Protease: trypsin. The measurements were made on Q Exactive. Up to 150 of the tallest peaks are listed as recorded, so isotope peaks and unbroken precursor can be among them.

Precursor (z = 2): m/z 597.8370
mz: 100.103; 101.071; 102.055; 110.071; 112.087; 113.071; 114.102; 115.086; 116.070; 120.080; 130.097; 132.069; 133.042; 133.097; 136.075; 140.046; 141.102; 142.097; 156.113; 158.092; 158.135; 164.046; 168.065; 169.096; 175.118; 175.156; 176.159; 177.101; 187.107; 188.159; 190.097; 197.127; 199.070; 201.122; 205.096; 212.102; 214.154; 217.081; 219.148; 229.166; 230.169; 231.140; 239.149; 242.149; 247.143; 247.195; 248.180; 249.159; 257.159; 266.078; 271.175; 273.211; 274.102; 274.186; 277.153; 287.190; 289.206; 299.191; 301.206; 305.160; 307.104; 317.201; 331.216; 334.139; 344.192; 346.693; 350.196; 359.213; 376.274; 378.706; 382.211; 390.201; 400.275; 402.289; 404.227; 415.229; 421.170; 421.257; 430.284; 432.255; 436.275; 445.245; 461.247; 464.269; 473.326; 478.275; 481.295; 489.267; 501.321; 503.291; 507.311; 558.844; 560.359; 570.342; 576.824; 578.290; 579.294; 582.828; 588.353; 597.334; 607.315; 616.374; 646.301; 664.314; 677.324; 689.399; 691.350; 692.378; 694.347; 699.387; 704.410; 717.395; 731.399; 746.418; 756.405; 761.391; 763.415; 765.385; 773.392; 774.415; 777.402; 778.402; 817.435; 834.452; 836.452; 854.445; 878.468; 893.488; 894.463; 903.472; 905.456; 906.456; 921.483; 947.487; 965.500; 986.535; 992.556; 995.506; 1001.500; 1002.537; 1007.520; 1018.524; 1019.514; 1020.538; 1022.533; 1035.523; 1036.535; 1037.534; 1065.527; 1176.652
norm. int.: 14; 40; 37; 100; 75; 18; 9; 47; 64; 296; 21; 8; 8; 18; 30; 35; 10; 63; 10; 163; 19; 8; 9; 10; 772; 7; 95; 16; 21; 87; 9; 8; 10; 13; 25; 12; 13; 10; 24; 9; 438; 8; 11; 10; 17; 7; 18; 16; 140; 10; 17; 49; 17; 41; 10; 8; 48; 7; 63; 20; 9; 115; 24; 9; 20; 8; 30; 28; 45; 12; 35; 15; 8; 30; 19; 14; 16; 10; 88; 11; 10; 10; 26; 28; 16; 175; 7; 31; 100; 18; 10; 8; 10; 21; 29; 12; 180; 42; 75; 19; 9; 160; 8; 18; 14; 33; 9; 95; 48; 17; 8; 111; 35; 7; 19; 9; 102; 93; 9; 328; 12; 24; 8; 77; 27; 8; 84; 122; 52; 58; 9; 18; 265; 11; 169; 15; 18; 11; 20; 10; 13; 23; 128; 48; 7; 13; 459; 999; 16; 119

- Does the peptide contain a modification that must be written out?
  Yes. What should be reported: a TMT 6/10/11-plex tag on the N-terminus.

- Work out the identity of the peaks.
  * 102.055 = E immonium
* 112.087 = R-NH3 immonium
* 120.080 = F immonium
* 158.092 = y1-NH3
* 175.118 = y1
* 230.169 = tag ion
* 257.159 = y2-NH3
* 274.102 = int. SEG
* 274.186 = y2
* 289.206 = a1
* 317.201 = b1
* 334.139 = int. EGF
* 402.289 = a2
* 404.227 = y3-NH3
* 421.170 = int. SEGF
* 421.257 = y3
* 430.284 = b2
* 461.247 = y4-NH3
* 473.326 = a3
* 478.275 = y4
* 501.321 = b3
* 560.359 = a4
* 570.342 = b4-H2O
* 588.353 = b4
* 607.315 = y5
* 677.324 = y6-NH3
* 689.399 = a5
* 694.347 = y6
* 699.387 = b5-H2O
* 717.395 = b5
* 746.418 = a6
* 756.405 = b6-H2O
* 765.385 = y7
* 774.415 = b6
* 878.468 = y8
* 893.488 = a7
* 903.472 = b7-H2O
* 921.483 = b7
* 1002.537 = b8-H2O

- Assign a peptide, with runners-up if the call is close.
  1. (tmt)-SLASEGFVR (confidence 0.99)

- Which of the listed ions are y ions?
  y1, y2, y3, y4, y5, y6, y7 and y8.

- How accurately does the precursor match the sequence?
  The mass error is -1.1 ppm, as the calculated m/z is 597.8376.